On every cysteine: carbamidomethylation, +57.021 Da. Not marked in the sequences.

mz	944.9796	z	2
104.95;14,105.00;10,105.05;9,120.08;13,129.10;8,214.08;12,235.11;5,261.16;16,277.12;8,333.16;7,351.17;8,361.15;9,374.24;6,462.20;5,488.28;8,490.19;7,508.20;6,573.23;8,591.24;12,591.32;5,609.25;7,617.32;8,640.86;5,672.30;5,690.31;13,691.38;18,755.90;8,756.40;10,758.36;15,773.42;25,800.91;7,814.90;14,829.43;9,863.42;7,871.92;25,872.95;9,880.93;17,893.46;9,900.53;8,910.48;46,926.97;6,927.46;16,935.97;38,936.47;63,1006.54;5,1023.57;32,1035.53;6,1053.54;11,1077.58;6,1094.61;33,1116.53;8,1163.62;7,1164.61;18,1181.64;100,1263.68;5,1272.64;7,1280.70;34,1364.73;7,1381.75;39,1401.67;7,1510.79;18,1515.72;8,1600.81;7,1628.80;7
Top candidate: GSSFQ[+0.9840]TVSALHRENLNK
Assignment confidence: 0.99
PTMs: deamidation on Q5 | Monoisotopic mass: 1887.9439 Da | Bonds covered: 15 of 16 | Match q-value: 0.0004 | Neutral mass: 1887.945 Da | Stretches of unproven order: G1-S2
Fragment ions:
104.95;14 ?,105.00;10 ?,105.05;9 ?,120.08;13 immonium F,129.10;8 y1-H2O+,214.08;12 b3-H2O+,235.11;5 internal SF,261.16;16 y2+,277.12;8 internal FQ[+0.9840],333.16;7 ?,351.17;8 ?,361.15;9 b4-H2O+,374.24;6 y3+,462.20;5 ?,488.28;8 y4+,490.19;7 b5-H2O+,508.20;6 b5+,573.23;8 ?,591.24;12 b6-H2O+,591.32;5 y10++,609.25;7 b6+,617.32;8 y5+,640.86;5 y11++,672.30;5 ?,690.31;13 b7-H2O+,691.38;18 y12++,755.90;8 y13++,756.40;10 y6-NH3+,758.36;15 b14++,773.42;25 y6+,800.91;7 ?,814.90;14 b15++,829.43;9 y14++,863.42;7 b16-NH3++,871.92;25 b16++,872.95;9 y15++,880.93;17 ?,893.46;9 y7-NH3+,900.53;8 ?,910.48;46 y7+,926.97;6 ?,927.46;16 ?,935.97;38 p-H2O++,936.47;63 p-NH3++,1006.54;5 y8-NH3+,1023.57;32 y8+,1035.53;6 ?,1053.54;11 ?,1077.58;6 y9-NH3+,1094.61;33 y9+,1116.53;8 b11+,1163.62;7 y10-H2O+,1164.61;18 y10-NH3+,1181.64;100 y10+,1263.68;5 y11-NH3+,1272.64;7 b12+,1280.70;34 y11+,1364.73;7 y12-NH3+,1381.75;39 y12+,1401.67;7 b13+,1510.79;18 y13+,1515.72;8 b14+,1600.81;7 a15+,1628.80;7 b15+

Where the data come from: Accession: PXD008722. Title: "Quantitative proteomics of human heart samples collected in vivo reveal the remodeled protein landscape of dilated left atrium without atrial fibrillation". The sample originates from Homo sapiens. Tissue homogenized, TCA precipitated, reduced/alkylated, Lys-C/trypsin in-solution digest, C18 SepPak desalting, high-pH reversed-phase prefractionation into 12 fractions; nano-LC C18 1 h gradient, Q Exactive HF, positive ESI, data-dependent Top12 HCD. Recorded for this sample: material: right atrium biopsy; clinical group: mitral valve regurgitation; fraction: 2. Proteins were proteolysed with trypsin. Which fragmentation method? HCD.